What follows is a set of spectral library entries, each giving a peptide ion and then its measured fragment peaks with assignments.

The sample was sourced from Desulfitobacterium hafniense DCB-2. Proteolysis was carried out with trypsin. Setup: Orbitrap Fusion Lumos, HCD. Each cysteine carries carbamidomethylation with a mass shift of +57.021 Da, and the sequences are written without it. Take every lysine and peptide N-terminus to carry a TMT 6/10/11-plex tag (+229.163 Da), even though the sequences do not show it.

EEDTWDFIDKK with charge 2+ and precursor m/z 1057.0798
<peaks>
155.127: 7
157.133: 7
158.130: 4
159.140: 5
173.150: 5
175.157: 9
176.167: 5
178.255: 6
186.154: 5
188.160: 12
188.167: 4
230.171: 100 <intact tag>
230.178: 17
331.220: 18 <a1>
359.215: 26 <b1>
367.273: 14
376.278: 24 <y1>
460.263: 13 <a2>
488.258: 23 <b2>
504.374: 5
506.269: 5
531.301: 8
554.864: 8 <y5²⁺>
575.416: 12
576.411: 18
579.417: 11
603.286: 92 <b3>
660.307: 6
676.339: 9 <a4>
686.323: 5 <b4-H2O>
691.439: 7
704.334: 25 <b4>
733.538: 90 <y2>
751.459: 5
755.941: 4 <y8²⁺>
848.566: 28 <y3>
862.419: 14 <a5>
878.450: 4
879.555: 4
890.413: 9 <b5>
907.440: 4
933.455: 4
950.595: 6
951.592: 11
954.598: 7
961.651: 13 <y4>
987.430: 7 <b6-H2O>
1005.441: 90 <b6>
1048.075: 5 <prec-H2O²⁺>
1108.719: 40 <y5>
1124.515: 7 <a7>
1152.509: 25 <b7>
1223.746: 15 <y6>
1265.593: 9 <b8>
1352.750: 4
1353.747: 5
1362.610: 4 <b9-H2O>
1380.620: 30 <b9>
1409.827: 8 <y7>
1510.873: 12 <y8>
1625.900: 4 <y9>
1955.029: 5
1956.023: 8
1959.026: 5
</peaks>
Match confidence: 0.99

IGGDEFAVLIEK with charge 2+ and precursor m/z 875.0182
<peaks>
106.190: 3
107.122: 3
110.072: 5
113.495: 3
115.789: 3
116.853: 3
120.081: 10 <imm F>
121.061: 3
134.010: 3
135.888: 3
136.008: 3
136.076: 10
136.300: 4
143.157: 3
153.991: 4
156.656: 5
164.298: 4
168.495: 4
173.150: 9
175.157: 4
178.251: 100
178.257: 22
186.153: 7
188.070: 5
188.160: 6
211.145: 4
223.527: 4
230.171: 95 <intact tag>
237.307: 5
246.143: 5
294.155: 5
315.261: 6 <a1>
343.256: 14 <b1>
376.277: 27 <y1>
461.876: 5
466.148: 5
499.345: 6
505.321: 13 <y2>
511.577: 5
572.327: 10 <b4>
603.382: 5
605.827: 6
618.407: 8 <y3>
669.493: 5
701.369: 14 <b5>
720.624: 5
731.489: 10 <y4>
820.441: 6 <a6>
831.559: 5
848.441: 17 <b6>
919.476: 25 <b7>
991.550: 12
1018.546: 16 <b8>
1019.550: 19 <b8 13C>
1048.659: 7 <y7>
1131.628: 7 <b9>
1132.631: 15
1136.432: 5
1245.717: 10
1350.748: 5
1374.753: 6
1407.775: 7
1467.783: 5
1591.899: 10
</peaks>
Match confidence: 0.99

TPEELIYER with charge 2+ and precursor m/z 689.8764
<peaks>
102.055: 3 <imm E>
110.072: 10
120.081: 3
136.076: 12 <imm Y>
173.150: 7
175.119: 17 <y1>
175.157: 4
176.160: 6
178.252: 14
186.153: 4
188.160: 5
199.108: 4
216.098: 5
226.083: 3
227.103: 7
230.171: 100 <intact tag>
230.178: 5
244.093: 11
287.193: 4
303.224: 11 <a1>
331.219: 11 <b1>
356.146: 9
376.277: 69
416.236: 9
433.299: 4
447.314: 98
461.237: 4
467.226: 3 <y3>
469.230: 6
473.331: 13
492.304: 5
515.305: 6
532.274: 4
535.284: 4
558.346: 6
559.313: 4
563.222: 4
572.326: 3
576.357: 19
586.341: 16
591.372: 4
631.362: 4
644.395: 3
655.363: 6
656.349: 4
667.864: 4
671.394: 3
672.390: 13
673.374: 54
686.358: 13 <b4>
693.394: 4 <y5>
771.446: 3 <a5>
799.442: 12 <b5>
822.436: 6 <y6>
912.527: 4 <b6>
954.397: 6
963.563: 3
1000.485: 3
1048.533: 23 <y8>
1149.579: 3
1220.619: 8
1221.616: 8
1223.626: 7
1224.627: 7
</peaks>
Match confidence: 0.99

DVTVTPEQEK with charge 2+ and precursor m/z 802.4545
<peaks>
173.150: 4
176.160: 4
186.154: 4
188.160: 6
199.108: 4 <internal-TP>
201.124: 3 <internal-VT>
227.103: 6 <internal-PE>
230.171: 67 <intact tag>
248.182: 3
258.110: 3 <internal-EQ>
273.214: 16
345.199: 90 <b1>
355.163: 9 <internal-PEQ>
376.278: 37 <y1>
416.273: 31 <a2>
444.268: 46 <b2>
456.211: 3 <internal-TPEQ>
458.227: 2
484.206: 6 <internal-PEQE>
487.311: 3 <y2-H2O>
501.290: 16
501.326: 4
505.322: 20 <y2>
517.322: 12 <a3>
527.306: 18 <b3-H2O>
545.317: 86 <b3>
572.364: 4
598.380: 2
600.359: 7
615.371: 3 <y3-H2O>
616.354: 9 <y3-NH3>
616.391: 19 <a4>
626.375: 14 <b4-H2O>
630.313: 3
633.381: 28 <y3>
644.386: 54 <b4>
701.351: 7
701.407: 14
701.446: 5
704.360: 5
717.439: 10 <a5>
727.423: 14 <b5-H2O>
744.416: 3 <y4-H2O>
745.434: 49 <b5>
762.425: 9 <y4>
780.443: 7
793.451: 5 <prec-H2O²⁺>
841.467: 3 <y5-H2O>
859.477: 100 <y5>
916.500: 12
942.516: 3 <y6-H2O>
960.526: 36 <y6>
971.531: 8 <b7>
1059.595: 12 <y7>
1099.590: 4 <b8>
1160.643: 15 <y8>
1228.633: 4 <b9>
1259.712: 7 <y9>
1374.740: 4
1428.761: 3
1445.779: 11
1446.776: 12
1448.787: 7
1449.784: 7
</peaks>
Match confidence: 0.99

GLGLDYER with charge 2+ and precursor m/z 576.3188
<peaks>
102.055: 6 <imm E>
110.072: 21
112.087: 3 <imm R-NH3>
116.071: 6
136.076: 42 <imm Y>
158.093: 10 <y1-NH3>
171.113: 4 <internal-LG>
175.120: 60 <y1>
178.253: 8
186.154: 4
188.160: 4
230.171: 48 <intact tag>
251.104: 6
259.198: 4 <a1>
265.119: 7 <internal-YE-CO>
269.125: 9
286.141: 5 <internal-GLD>
287.136: 8 <y2-NH3>
287.193: 13 <b1>
293.114: 6 <internal-YE>
301.209: 4
359.214: 4
372.282: 10 <a2>
376.278: 33
400.278: 15 <b2>
412.231: 6
432.190: 5
446.742: 5
447.315: 17
450.200: 6 <y3-NH3>
455.747: 5
456.274: 4
457.299: 24 <b3>
458.283: 5
467.227: 61 <y3>
491.305: 4
505.321: 7
528.336: 15
542.389: 10 <a4>
559.351: 5
560.399: 9
570.384: 14 <b4>
574.306: 4
613.425: 5
620.347: 6
645.342: 4
685.411: 100 <b5>
686.396: 28
689.442: 10
691.401: 9
702.389: 5
752.360: 9 <y6>
785.450: 5
820.479: 7 <a6>
848.474: 13 <b6>
865.444: 5 <y7>
922.466: 12
949.522: 5 <a7>
976.477: 7
977.514: 7 <b7>
979.487: 6
993.502: 31
994.502: 33
996.512: 26
</peaks>
Match confidence: 0.99